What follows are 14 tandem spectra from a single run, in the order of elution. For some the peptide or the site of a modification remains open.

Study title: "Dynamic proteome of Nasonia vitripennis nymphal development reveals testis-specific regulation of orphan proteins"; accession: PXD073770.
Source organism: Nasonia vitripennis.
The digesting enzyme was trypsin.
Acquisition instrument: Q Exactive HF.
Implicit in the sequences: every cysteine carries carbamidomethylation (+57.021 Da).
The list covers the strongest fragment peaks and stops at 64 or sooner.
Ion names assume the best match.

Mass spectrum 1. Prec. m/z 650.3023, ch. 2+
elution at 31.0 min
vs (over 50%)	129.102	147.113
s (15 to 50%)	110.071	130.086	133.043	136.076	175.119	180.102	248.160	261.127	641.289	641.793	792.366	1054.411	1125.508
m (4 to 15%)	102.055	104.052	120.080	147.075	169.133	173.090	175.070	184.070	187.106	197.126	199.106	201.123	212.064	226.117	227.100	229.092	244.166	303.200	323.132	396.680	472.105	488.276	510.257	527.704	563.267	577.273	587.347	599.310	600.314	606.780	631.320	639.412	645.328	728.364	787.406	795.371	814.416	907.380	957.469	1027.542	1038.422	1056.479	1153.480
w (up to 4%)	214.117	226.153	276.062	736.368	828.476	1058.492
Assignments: 147.113 [y1], 303.200 [y3], 488.276 [y5], 587.347 [y6], 828.476 [y8], 1125.508 [y10], 563.267 [y10^2], 606.780 [y11^2], 175.070 [b2], 472.105 [b4], 1054.411 [b10], 1153.480 [b11], 129.102 [y1-H2O], 130.086 [y1-NH3], 147.075 [a2], 641.289 [p-H2O^2], 641.793 [p-NH3^2], 133.043 [Imm-C(cam)]
Best candidate: SSCDQLVANGVK plus a sodium ion in place of a proton (+21.982 Da), site not determined
Certainty: fairly high, 90%

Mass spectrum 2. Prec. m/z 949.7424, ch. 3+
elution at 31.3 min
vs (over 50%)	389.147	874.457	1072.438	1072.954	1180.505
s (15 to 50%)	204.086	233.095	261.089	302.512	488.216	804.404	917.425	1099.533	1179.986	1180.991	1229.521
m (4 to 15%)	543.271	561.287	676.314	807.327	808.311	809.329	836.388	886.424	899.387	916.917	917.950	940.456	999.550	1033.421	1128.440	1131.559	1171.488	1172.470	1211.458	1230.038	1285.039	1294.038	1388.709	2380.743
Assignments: 561.287 [y5], 676.314 [y6], 804.404 [y7], 1131.559 [y10], 1072.438 [y18^2], 1179.986 [y20^2], 1229.521 [y21^2], 261.089 [b2], 389.147 [b3], 488.216 [b4], 543.271 [y5-H2O], 1171.488 [y20-NH3^2], 1285.039 [b22-NH3^2], 233.095 [a2]
Best candidate: MEQVSQPEHECECANNVKDGKDEL via the M+1 peak
Certainty: fairly high, 90%
Share of listed intensity explained: 40%
Bonds covered: 8 of 23
Residues the ladder does not order: M1-E2, S5-Q6, P7-A14, N15-V17, G20-L24

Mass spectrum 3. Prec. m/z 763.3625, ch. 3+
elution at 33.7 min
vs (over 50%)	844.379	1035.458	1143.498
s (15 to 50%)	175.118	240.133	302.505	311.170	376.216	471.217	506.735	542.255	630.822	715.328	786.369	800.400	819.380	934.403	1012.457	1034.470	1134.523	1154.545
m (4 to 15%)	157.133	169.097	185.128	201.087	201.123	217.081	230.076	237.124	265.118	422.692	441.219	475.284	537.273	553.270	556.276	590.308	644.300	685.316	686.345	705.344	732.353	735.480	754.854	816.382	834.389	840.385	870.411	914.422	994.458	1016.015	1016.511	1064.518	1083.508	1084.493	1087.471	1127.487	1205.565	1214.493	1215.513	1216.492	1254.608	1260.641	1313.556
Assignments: 376.216 [y4], 475.284 [y5], 590.308 [y6], 705.344 [y7], 819.380 [y8], 934.403 [y9], 1035.458 [y10], 1134.523 [y11], 1205.565 [y12], 644.300 [b6], 715.328 [b7], 844.379 [b8], 422.692 [b8^2], 471.217 [b9^2], 1012.457 [b10], 506.735 [b10^2], 1083.508 [b11], 542.255 [b11^2], 1154.545 [b12], 201.123 [y2-NH3], 914.422 [y19-NH3^2], 994.458 [b10-H2O], 816.382 [a8], 169.097 [int PA], 201.087 [int AE], 217.081 [int TD], 230.076 [int DN], 240.133 [int PAA], 311.170 [int PAAA]
Best candidate: RTDAEAAEPAAAVTDNN[+0.9840]DVSAAK
Certainty: medium, 75%
Alternatives: RTDAEAAEPAAAVTDN[+0.9840]NDVSAAK (very low, 20%)
The doubt is over which residue is modified.

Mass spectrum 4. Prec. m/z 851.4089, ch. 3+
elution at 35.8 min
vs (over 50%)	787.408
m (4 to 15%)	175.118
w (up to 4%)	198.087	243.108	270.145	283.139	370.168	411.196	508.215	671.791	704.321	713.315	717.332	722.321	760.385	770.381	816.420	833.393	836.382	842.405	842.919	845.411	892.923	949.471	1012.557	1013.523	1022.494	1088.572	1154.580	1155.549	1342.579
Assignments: 175.118 [y1], 816.420 [y7], 1012.557 [y9], 892.923 [y17^2], 949.471 [y18^2], 243.108 [b2], 508.215 [b5-H2O], 836.382 [b8-H2O], 845.411 [p-NH3^3]
Best candidate: QNPN[+0.9840]AQISEGVDGNNPVENQAAKR via the M+1 peak
Certainty: low, 45%
Alternatives: QNPNAQ[+0.9840]ISEGVDGNNPVENQAAKR via the M+1 peak (very low, 20%); QNPNAQISEGVDGNNPVENQAAKR via the M+2 peak (very low, 10%); QN[+0.9840]PNAQISEGVDGNNPVENQAAKR via the M+1 peak (very low, 10%); something unlisted (very low, 15%)
Either deamidation, or the instrument picked a heavier isotope.

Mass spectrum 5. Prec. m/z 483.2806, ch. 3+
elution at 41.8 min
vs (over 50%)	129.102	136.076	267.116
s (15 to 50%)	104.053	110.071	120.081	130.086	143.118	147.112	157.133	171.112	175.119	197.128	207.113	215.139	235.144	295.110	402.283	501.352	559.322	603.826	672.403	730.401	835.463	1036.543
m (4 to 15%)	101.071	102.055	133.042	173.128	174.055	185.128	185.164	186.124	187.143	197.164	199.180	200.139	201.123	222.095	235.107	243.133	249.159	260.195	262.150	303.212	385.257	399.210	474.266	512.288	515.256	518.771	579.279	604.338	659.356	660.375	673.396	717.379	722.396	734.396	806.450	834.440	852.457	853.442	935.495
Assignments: 175.119 [y1], 303.212 [y2], 402.283 [y3], 501.352 [y4], 806.450 [y6], 935.495 [y7], 1036.543 [y8], 518.771 [y8^2], 603.826 [y10^2], 660.375 [y11^2], 385.257 [y3-NH3], 102.055 [Imm-E]
Best candidate: KLGITESW[+31.9898]VVKR
Certainty: fairly high, 90%
Error: +0.4 ppm
Share of listed intensity explained: 18%
Bonds covered: 9 of 11
Residues the ladder does not order: G3-I4, S7-W8

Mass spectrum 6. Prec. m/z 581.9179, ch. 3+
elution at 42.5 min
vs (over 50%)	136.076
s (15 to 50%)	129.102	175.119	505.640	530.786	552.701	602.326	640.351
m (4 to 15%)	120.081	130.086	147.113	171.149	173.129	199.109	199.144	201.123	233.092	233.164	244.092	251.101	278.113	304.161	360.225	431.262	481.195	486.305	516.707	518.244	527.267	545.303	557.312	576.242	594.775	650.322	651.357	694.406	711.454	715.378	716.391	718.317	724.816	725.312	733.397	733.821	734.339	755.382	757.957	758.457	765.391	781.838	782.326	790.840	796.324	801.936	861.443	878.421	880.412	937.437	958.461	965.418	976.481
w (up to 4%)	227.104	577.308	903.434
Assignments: 175.119 [y1], 527.267 [y4], 640.351 [y5], 594.775 [y10^2], 733.821 [y12^2], 790.840 [y13^2], 278.113 [b2], 724.816 [y12-H2O^2], 725.312 [y12-NH3^2], 781.838 [y13-H2O^2], 782.326 [y13-NH3^2], 576.242 [p-NH3^3], 136.076 [Imm-Y]
Best candidate: YNYDGQPIDISQHR plus a calcium ion in place of two protons (+37.947 Da), site not determined
Certainty: low, 40%
Alternatives: something unlisted (low, 60%)

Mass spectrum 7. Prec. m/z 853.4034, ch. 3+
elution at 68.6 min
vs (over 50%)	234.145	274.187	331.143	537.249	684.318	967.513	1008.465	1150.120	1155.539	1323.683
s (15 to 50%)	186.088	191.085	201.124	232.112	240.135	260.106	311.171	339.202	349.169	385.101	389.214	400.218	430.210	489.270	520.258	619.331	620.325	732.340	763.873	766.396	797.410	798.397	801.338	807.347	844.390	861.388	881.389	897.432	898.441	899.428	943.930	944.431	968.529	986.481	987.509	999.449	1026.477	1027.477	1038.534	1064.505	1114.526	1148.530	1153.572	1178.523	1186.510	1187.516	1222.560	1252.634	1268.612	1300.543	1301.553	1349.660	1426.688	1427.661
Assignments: 489.270 [y5], 732.340 [y7], 861.388 [y8], 1008.465 [y9], 1155.539 [y10], 1268.612 [y11], 1426.688 [y13], 943.930 [y17^2], 1064.505 [y19^2], 331.143 [b3], 430.210 [b4], 999.449 [y18-NH3^2], 1026.477 [b18-NH3^2], 944.431 [y17^2+i]
Best candidate: AVCVLQGDCKGTLFFEQDGDAVK via the M+1 peak
Certainty: low, 60%
Alternatives: AVCVLQ[+0.9840]GDCKGTLFFEQDGDAVK (very low, 30%)
Either deamidation, or the instrument picked a heavier isotope.

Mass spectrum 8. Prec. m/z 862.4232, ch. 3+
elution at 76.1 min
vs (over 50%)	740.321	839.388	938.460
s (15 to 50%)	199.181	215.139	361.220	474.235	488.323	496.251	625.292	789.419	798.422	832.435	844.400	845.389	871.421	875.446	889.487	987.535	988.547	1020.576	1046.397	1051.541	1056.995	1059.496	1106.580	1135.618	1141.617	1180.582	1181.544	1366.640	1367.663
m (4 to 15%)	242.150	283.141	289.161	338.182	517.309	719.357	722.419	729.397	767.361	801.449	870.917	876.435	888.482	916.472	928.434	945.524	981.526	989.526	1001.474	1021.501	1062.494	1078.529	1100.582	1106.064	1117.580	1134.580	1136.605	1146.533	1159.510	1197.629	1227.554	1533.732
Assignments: 338.182 [y2], 496.251 [y4], 625.292 [y5], 740.321 [y6], 839.388 [y7], 938.460 [y8], 1051.541 [y9], 1180.582 [y10], 1366.640 [y12], 488.323 [b4], 1117.580 [b10], 1533.732 [b14], 767.361 [b14^2]
Best candidate: KVFLPGNTMETGEELVVDESAYR via the M+1 peak
Certainty: high, 98%
Share of listed intensity explained: 36%
Bonds covered: 11 of 22
Residues the ladder does not order: K1-L4, P5-E10, G12-E13, S20-A21, Y22-R23

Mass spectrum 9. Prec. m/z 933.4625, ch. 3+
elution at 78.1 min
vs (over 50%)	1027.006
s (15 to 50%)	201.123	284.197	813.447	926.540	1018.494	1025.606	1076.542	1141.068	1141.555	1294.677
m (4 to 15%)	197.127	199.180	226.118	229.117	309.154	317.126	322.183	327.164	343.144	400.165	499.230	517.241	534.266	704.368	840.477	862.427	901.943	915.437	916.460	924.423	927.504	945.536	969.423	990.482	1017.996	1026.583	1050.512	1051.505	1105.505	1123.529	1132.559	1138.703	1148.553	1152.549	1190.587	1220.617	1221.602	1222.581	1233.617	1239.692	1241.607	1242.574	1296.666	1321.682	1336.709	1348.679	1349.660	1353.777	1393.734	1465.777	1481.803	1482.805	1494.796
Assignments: 534.266 [y4], 704.368 [y6], 945.536 [y8], 1294.677 [y11], 1393.734 [y12], 1494.796 [y13], 1027.006 [y18^2], 1076.542 [y19^2], 1141.068 [y20^2], 1190.587 [y21^2], 317.126 [b3], 517.241 [b5], 1132.559 [b21^2], 1017.996 [y18-H2O^2], 1018.494 [y18-NH3^2], 400.165 [b4-H2O], 499.230 [b5-H2O], 1123.529 [b21-H2O^2], 284.197 [int LGI]
Best candidate: GVCTVEVPSENMTVSFDKLGIQCVK via the M+1 peak
Certainty: fairly high, 90%
Share of listed intensity explained: 42%
Bonds covered: 11 of 24
Residues the ladder does not order: G1-C3, P8-M12, S15-D17, K18-L19, G20-I21, Q22-K25

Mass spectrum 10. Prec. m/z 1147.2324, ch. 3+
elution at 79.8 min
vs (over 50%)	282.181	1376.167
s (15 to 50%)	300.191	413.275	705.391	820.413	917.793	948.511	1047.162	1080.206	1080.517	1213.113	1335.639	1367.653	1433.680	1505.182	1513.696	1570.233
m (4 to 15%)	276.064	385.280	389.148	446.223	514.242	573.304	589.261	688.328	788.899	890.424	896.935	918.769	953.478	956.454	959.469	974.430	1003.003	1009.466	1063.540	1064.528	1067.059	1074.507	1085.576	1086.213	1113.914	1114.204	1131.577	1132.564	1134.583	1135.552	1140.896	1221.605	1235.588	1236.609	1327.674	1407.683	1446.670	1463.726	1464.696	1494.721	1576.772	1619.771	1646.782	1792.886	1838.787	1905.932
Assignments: 705.391 [y6], 820.413 [y7], 948.511 [y8], 1063.540 [y9], 1134.583 [y10], 1221.605 [y11], 1335.639 [y12], 1463.726 [y13], 1576.772 [y14], 788.899 [y14^2], 1792.886 [y16], 896.935 [y16^2], 1905.932 [y17], 953.478 [y17^2], 1003.003 [y18^2], 1067.059 [y19^2], 1131.577 [y20^2], 1213.113 [y21^2], 1327.674 [y23^2], 1376.167 [y24^2], 1433.680 [y25^2], 1513.696 [y26^2], 1570.233 [y27^2], 1047.162 [y27^3], 1619.771 [y28^2], 300.191 [b3], 413.275 [b4], 573.304 [b5], 688.328 [b6], 1646.782 [b14], 1367.653 [b24^2], 1446.670 [y13-NH3], 1505.182 [y26-NH3^2], 282.181 [b3-H2O], 385.280 [a4], 1140.896 [p-H2O^3], 276.064 [int CD], 389.148 [int ICD]
Best candidate: VTVICDPNDYEKVISELQNSADKDTSLQTR via the M+1 peak
Certainty: high, 99%
Share of listed intensity explained: 74%
Bonds covered: 21 of 29
Residues the ladder does not order: V1-T2, N8-D9, S15-E16, T25-R30

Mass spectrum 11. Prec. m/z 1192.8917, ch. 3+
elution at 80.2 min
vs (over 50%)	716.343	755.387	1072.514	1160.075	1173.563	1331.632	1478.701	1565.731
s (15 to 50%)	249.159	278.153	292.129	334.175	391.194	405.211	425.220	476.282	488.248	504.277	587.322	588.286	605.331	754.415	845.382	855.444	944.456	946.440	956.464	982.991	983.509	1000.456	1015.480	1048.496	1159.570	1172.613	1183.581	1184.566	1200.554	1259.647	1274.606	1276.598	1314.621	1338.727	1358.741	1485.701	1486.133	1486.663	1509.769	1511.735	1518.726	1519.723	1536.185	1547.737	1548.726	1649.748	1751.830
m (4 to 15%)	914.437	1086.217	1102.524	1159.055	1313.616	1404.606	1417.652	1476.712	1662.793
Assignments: 278.153 [y2], 425.220 [y3], 588.286 [y4], 716.343 [y6], 845.382 [y7], 944.456 [y8], 1015.480 [y9], 1072.514 [y10], 1173.563 [y11], 1274.606 [y12], 1331.632 [y13], 1478.701 [y14], 1565.731 [y15], 1751.830 [y16], 334.175 [b3], 405.211 [b4], 504.277 [b5], 605.331 [b6], 1172.613 [b11], 1259.647 [b12], 1358.741 [b13], 1662.793 [b16], 1048.496 [b19^2], 1313.616 [y13-H2O], 1314.621 [y13-NH3], 1547.737 [y15-H2O], 1548.726 [y15-NH3], 587.322 [b6-H2O], 249.159 [a2], 292.129 [int YGA]
Best candidate: LYGAVTPVKDQSVCGSCWSFGTTGAVEGAYFMK via the M+3 peak
Certainty: high, 99%
Share of listed intensity explained: 59%
Bonds covered: 22 of 32
Residues the ladder does not order: L1-G3, P7-Q11, C14-S16, G28-A29, M32-K33

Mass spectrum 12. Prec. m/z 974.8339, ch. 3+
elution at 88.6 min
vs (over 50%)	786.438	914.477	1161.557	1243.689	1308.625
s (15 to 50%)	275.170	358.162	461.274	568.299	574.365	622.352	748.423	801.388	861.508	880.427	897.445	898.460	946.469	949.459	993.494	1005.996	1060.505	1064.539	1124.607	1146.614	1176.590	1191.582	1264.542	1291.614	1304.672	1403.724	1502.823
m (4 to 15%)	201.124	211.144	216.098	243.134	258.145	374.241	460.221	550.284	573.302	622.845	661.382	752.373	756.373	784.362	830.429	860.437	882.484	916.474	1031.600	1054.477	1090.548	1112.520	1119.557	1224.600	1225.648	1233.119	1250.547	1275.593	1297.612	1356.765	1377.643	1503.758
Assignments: 374.241 [y3], 461.274 [y4], 574.365 [y5], 661.382 [y6], 748.423 [y7], 861.508 [y8], 1031.600 [y10], 1146.614 [y11], 1243.689 [y12], 622.352 [y12^2], 1356.765 [y13], 786.438 [y15^2], 1250.547 [b11]
Best candidate: LMDEFSVEGNQVSQLPDGLLSSLSNLK via the M+2 peak
Certainty: fairly high, 90%
Share of listed intensity explained: 28%
Bonds covered: 12 of 26
Residues the ladder does not order: L1-Q11, S13-Q14, G18-L19, N25-K27

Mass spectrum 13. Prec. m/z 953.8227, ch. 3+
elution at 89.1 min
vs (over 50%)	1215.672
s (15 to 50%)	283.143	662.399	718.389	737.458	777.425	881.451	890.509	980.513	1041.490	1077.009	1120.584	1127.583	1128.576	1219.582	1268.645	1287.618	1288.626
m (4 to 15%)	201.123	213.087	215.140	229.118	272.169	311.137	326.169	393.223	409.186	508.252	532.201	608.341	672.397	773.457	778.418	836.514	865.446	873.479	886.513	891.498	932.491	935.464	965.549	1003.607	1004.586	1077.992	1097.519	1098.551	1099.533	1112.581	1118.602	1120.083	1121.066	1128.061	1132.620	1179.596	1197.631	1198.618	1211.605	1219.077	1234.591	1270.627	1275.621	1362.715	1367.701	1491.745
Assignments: 662.399 [y5], 777.425 [y6], 890.509 [y7], 1003.607 [y8], 1118.602 [y9], 1215.672 [y10], 608.341 [y10^2], 1362.715 [y11], 1491.745 [y12], 532.201 [b4], 1098.551 [b9], 1197.631 [b10], 1268.645 [b11], 1367.701 [b12], 873.479 [y7-NH3], 1179.596 [b10-H2O], 326.169 [int PDL]
Best candidate: EDWTPIKLDVAVEM[+15.9949]PDLLDLNFLR via the M+1 peak
Certainty: high, 99%
Share of listed intensity explained: 32%
Bonds covered: 12 of 23
Residues the ladder does not order: E1-T4, P5-D9, L20-R24

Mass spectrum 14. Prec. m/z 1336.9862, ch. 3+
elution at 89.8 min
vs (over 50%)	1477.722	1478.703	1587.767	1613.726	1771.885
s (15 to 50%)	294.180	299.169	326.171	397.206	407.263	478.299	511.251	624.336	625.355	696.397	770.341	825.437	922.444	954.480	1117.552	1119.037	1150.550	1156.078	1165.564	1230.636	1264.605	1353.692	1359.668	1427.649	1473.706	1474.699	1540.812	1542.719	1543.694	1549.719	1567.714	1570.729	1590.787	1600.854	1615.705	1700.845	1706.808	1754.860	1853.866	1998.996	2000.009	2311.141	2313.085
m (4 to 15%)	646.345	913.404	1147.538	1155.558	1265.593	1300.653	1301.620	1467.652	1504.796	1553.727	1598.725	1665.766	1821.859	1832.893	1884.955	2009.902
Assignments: 294.180 [y2], 407.263 [y3], 478.299 [y4], 696.397 [y6], 825.437 [y7], 954.480 [y8], 1117.552 [y9], 1230.636 [y10], 1359.668 [y11], 1473.706 [y12], 1587.767 [y13], 1700.845 [y14], 1771.885 [y15], 1884.955 [y16], 1998.996 [y17], 922.444 [b7], 1150.550 [b9], 1264.605 [b10], 1427.649 [b11], 1542.719 [b12], 1613.726 [b13], 913.404 [b15^2], 2009.902 [b17], 1119.037 [b19^2], 1570.729 [y13-NH3], 1754.860 [y15-NH3], 1478.703 [y26-NH3^2], 1549.719 [b13-CH4SO], 299.169 [int IAN], 326.171 [int PDI], 397.206 [int APDI], 511.251 [int PDIAN], 624.336 [int PDIANI], 1474.699 [y12+i], 2000.009 [y17+i]
Best candidate: VM[+15.9949]EYINRLDNYDAPDIANIAINNELYEEAFAIFK via the M+1 peak
Certainty: high, 98%
Share of listed intensity explained: 62%
Bonds covered: 22 of 33
Residues the ladder does not order: V1-R7, L8-D9, P14-D15, I16-A17, A29-F30, F33-K34